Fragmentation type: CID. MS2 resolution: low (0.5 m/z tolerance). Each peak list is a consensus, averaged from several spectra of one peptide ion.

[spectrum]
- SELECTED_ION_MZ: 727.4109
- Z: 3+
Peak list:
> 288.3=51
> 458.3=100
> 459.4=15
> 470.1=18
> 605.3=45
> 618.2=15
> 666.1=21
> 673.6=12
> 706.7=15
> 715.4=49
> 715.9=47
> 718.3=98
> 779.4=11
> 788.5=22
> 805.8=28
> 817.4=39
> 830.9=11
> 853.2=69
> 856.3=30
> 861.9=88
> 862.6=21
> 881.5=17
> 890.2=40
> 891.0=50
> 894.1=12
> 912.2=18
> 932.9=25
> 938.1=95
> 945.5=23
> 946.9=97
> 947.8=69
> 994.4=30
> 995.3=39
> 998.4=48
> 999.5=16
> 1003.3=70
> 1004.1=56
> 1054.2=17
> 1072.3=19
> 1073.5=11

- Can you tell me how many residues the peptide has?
  It has 20 residues.

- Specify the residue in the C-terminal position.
  It is arginine (R).

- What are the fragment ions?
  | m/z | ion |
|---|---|
| 288.3 | y2 +LR |
| 458.3 | y4 +GI |
| 605.3 | y5 +M(+15.99) |
| 718.3 | y6 +L |
| 817.4 | y7 +V |
| 945.5 | y8 +Q |
| 805.8 | y14 2+ |
| 856.3 | y15 2+ +T |
| 998.4 | y18 2+ +TAL |
| 618.2 | b12 2+ |
| 788.5 | b15 2+ +QVL |
| 861.9 | b16 2+ +M(+15.99) |
| 890.2 | b17 2+ +G |
| 946.9 | b18 2+ +I |
| 1003.3 | b19 2+ +L |
| 673.6 | b13-H2O 2+ |
| 779.4 | b15-H2O 2+ |
| 881.5 | b17-H2O 2+ |
| 938.1 | b18-H2O 2+ |
| 459.4 | y4 isotope |

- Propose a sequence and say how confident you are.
  * IATALTLM(+15.99)AGLYQVLM(+15.99)GILR | 99%

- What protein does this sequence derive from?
  Sulfate anion transporter 1 (Slc26a1, P45380), residues 184 to 203.

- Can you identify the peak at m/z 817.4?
  The ion y7 accounts for m/z 817.4: the last 7 residues (VLMGILR), charge 1+.